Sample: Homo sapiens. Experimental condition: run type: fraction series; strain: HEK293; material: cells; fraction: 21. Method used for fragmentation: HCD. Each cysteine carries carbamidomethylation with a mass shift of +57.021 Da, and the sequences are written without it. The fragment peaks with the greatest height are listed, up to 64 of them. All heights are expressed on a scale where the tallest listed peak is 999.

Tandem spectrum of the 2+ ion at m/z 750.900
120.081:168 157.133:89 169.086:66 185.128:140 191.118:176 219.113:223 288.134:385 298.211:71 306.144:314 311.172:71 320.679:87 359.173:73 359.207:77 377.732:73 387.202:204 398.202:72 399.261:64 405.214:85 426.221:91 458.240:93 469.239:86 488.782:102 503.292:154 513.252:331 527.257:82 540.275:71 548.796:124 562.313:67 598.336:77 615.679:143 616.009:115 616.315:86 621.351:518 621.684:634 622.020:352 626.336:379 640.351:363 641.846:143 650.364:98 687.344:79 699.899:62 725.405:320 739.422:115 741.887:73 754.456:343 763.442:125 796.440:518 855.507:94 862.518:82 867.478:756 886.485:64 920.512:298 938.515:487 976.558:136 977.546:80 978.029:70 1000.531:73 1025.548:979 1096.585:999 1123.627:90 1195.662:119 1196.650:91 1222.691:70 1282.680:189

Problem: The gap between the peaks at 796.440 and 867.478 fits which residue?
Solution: Taking the difference yields 71.038, in agreement with alanine (A), residue mass 71.037.

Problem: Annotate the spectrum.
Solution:
mz,ion
120.081,imm(F)
191.118,a_2
219.113,b_2
288.134,b_3-H2O
306.144,b_3
387.202,b_4-H2O
405.214,b_4
426.221,y_3
458.240,b_5-H2O
513.252,y_4
548.796,y_11(2+)
598.336,y_12(2+)
616.315,b_7-H2O
626.336,y_5
641.846,y_13(2+)
687.344,b_8-H2O
725.405,y_6
741.887,p-H2O(2+)
796.440,y_7
867.478,y_8
920.512,y_9-H2O
938.515,y_9
1025.548,y_10
1096.585,y_11
1195.662,y_12
1282.680,y_13

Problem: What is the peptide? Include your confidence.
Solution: AFSVASAAAVLSHNR
Certainty: very high, 99%